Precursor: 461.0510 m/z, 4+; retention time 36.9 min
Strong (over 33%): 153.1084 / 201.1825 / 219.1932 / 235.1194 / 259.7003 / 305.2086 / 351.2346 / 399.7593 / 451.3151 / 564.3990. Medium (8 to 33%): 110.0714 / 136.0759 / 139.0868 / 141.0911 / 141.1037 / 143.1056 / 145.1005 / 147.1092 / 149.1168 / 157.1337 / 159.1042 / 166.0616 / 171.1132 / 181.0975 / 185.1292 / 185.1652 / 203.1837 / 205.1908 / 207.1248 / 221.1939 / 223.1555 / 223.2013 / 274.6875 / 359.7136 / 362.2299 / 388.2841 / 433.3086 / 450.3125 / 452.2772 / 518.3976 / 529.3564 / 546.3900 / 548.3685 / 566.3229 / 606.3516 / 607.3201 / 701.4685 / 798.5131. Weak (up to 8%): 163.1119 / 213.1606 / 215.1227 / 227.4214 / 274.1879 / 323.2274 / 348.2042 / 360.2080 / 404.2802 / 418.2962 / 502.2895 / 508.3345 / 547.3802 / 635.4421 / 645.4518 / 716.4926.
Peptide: K(+304.21)LVAIVDPHIK(+304.21), 0.65; or (+304.21)-KLVAIVDPHIK(+304.21), 0.20
Ion assignments under the best match:
- imm H, 110.07
- y2-NH3++, 274.19
- tag ion, 305.21
- b3++, 323.23
- PHI internal, 348.20
- y3++, 351.23
- y4++, 399.76
- y1-H2O+, 433.31
- y1+, 451.32
- a2+, 518.40
- b2-NH3+, 529.36
- b2+, 546.39
- y2-NH3+, 547.38
- y2+, 564.40
- b3+, 645.45
- y3+, 701.47
- b4+, 716.49
- y4+, 798.51

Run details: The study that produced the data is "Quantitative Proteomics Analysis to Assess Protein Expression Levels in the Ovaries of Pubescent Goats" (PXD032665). Organism: Capra hircus. Sample details: strain: Anhui white goat; material: ovary; itraq mix: prepubertal and pubertal ovaries. Protease for the digest: trypsin. Spectra were acquired on Q Exactive HF.